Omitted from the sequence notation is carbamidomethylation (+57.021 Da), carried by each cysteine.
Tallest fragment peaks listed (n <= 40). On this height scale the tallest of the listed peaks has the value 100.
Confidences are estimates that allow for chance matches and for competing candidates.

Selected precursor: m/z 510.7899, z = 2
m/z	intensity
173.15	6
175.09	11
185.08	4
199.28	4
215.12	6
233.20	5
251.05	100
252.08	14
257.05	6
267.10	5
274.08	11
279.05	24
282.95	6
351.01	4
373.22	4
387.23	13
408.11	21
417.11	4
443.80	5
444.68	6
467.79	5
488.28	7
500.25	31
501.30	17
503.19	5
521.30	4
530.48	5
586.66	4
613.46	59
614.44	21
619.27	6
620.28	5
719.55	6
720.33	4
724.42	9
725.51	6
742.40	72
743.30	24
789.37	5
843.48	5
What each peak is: 175.09 is y1 +R, 274.08 is y2 +V, 387.23 is y3 +I, 500.25 is y4 +L, 613.46 is y5 +I, 742.40 is y6 +E, 279.05 is b2 +DY, 408.11 is b3 +E, 521.30 is b4 +I, 257.05 is y2-NH3, 724.42 is y6-H2O, 503.19 is b4-H2O, 251.05 is a2, 614.44 is y5 isotope, 743.30 is y6 isotope
Likeliest peptide: DYEILIVR
Probability: 99%
Lower-ranked matches: none
PTMs: none
Calculated mass: 1019.5651 Da
Cleavages seen: 6 of 7
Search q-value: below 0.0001
Source protein: 2-oxoglutarate reductase (pdxB, D6GSV7)
Protein positions: 40-47
Protein's organism: Filifactor alocis
Order taken from the database: D1-Y2

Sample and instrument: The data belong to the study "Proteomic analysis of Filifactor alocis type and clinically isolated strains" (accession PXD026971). This sample is of Filifactor alocis origin. Recorded for this sample: material: cells; medium: fastidious anaerobe agar; time: 3 days; extract: tryptic digest (PreOmics iST). Digestion protease: trypsin. Instrument: Orbitrap Fusion; fragmentation: HCD. Fragment masses are of low resolution, good to about 0.5 m/z.